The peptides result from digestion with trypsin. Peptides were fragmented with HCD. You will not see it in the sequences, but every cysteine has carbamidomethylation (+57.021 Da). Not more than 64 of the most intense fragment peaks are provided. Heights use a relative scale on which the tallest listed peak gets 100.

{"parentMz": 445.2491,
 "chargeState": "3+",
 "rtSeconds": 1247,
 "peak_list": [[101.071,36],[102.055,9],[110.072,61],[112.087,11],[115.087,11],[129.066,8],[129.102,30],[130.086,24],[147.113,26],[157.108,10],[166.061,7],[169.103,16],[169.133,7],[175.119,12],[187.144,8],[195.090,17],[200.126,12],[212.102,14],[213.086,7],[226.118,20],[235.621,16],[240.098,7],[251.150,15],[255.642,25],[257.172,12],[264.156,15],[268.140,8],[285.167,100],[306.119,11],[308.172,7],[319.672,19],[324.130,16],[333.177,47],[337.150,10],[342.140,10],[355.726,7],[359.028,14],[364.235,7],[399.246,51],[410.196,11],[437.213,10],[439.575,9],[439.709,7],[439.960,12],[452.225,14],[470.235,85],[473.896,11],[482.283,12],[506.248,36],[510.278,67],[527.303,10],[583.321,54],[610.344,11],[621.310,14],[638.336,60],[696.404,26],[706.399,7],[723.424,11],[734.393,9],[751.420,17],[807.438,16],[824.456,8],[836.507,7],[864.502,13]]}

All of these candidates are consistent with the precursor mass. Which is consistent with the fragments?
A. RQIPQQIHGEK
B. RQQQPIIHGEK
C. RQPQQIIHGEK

The answer is C, RQPQQIIHGEK. Matched ions (b and y): 8 for A, 11 for B and 14 for C.

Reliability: firm, 99%
Peak labels: 285.167 (b2), 470.235 (y4), 510.278 (b4), 110.072 (immonium H), 638.336 (b5), 583.321 (y5), 333.177 (y3), 101.071 (immonium Q), 129.102 (y1-H2O), 696.404 (y6), 147.113 (y1), 255.642 (b4^2), 130.086 (y1-NH3), 226.118 (QP internal), 319.672 (b5^2), 751.420 (b6), 324.130 (HGE internal), 235.621 (y4^2), 807.438 (y7-NH3), 251.150 (IH internal), 452.225 (y4-H2O), 621.310 (b5-NH3), 864.502 (b7), 257.172 (a2), 482.283 (a4), 723.424 (a6), 306.119 (HGE-H2O internal), 112.087 (immonium R-NH3), 610.344 (a5), 437.213 (IHGE internal), 734.393 (b6-NH3), 439.575 (precursor-NH3^3), 102.055 (immonium E), 268.140 (b2-NH3), 824.456 (y7), 364.235 (IIH internal), 308.172 (IHG internal), 836.507 (a7)